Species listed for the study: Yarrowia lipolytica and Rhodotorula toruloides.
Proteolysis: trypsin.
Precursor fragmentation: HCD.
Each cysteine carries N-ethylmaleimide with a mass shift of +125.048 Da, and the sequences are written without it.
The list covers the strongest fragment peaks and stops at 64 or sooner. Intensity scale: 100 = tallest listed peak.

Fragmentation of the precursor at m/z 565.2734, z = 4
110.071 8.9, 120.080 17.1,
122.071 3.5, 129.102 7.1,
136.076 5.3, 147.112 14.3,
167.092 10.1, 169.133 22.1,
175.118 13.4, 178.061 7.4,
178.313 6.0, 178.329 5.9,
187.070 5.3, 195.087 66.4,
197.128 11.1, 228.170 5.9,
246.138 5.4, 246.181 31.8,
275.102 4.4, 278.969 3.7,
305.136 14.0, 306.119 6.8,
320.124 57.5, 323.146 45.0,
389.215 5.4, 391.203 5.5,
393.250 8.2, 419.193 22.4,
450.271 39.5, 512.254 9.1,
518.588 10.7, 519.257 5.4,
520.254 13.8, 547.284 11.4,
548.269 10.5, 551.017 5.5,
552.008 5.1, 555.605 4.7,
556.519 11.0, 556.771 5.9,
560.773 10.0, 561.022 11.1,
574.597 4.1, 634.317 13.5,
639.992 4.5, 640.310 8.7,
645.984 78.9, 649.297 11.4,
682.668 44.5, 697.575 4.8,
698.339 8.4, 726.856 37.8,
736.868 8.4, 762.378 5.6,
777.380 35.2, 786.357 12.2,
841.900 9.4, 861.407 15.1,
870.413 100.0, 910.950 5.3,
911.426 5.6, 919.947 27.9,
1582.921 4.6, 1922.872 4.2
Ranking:
* GHQPVGETGQIRPDHEMVDR - confident
PTMs: none
Formula: C93H148N32O32S
Calculated monoisotopic mass: 2257.0658 Da
Backbone bonds with an ion: 15 of 19
Precursor neutral mass: 2257.064 Da
Annotated peaks: y1 (175.12) | y3 (389.22) | y4 (520.25) | y5 (649.30) | y6 (786.36) | y10^2+ (634.32) | y11^2+ (698.34) | y12^2+ (726.86) | y13^2+ (777.38) | y13^3+ (518.59) | y14^2+ (841.90) | y15^2+ (870.41) | y16^2+ (919.95) | y17^3+ (645.98) | y19^4+ (551.02) | b2 (195.09) | b3 (323.15) | b14^2+ (736.87) | y16-H2O^2+ (910.95) | y16-NH3^2+ (911.43) | b3-H2O (305.14) | b3-NH3 (306.12) | b16-NH3^2+ (861.41) | a2 (167.09) | prec-H2O^4+ (560.77) | prec-NH3^4+ (561.02) | int PV-CO (169.13) | int GE (187.07) | int PV (197.13) | immonium H (110.07)